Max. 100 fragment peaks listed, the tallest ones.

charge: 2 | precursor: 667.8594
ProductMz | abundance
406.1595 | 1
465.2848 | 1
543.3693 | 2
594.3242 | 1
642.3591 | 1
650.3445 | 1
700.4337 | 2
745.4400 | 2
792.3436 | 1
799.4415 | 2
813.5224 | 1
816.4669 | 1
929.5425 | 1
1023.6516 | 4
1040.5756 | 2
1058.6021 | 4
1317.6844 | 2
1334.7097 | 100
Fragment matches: 543.3693 y4 | 745.4400 y6 | 816.4669 y7 | 929.5425 y8 | 465.2848 y8^2 | 1058.6021 y9 | 594.3242 y10^2 | 406.1595 b3 | 792.3436 b7 | 799.4415 y7-NH3 | 1040.5756 y9-H2O | 1334.7097 prec
Suggested sequence: FEQ(+0.98)LASDLVRR
Confidence: fairly high
Calculated mass: 1333.6990 Da
Mass error: +3.9 ppm
Cleavages seen: 6 of 10
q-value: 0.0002
Source protein: Chaperone protein DnaK (dnaK, A0A3M7LBM4)
Location: 299-309
Taxon: Chryseobacterium nematophagum
Neutral mass: 1333.704 Da
Order not shown by the fragments: S6-D7, L8-R11

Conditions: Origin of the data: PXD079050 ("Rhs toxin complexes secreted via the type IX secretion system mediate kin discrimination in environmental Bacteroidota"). Sample source (organism): Chryseobacterium nematophagum. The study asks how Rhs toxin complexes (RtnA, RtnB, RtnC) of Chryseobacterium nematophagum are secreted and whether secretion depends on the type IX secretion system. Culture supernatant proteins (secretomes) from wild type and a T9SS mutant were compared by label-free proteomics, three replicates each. Sample details: material: culture supernatant (secreted proteins); time: overnight culture; extract: TCA precipitation. Digestion protease: trypsin. Acquisition was done on timsTOF HT.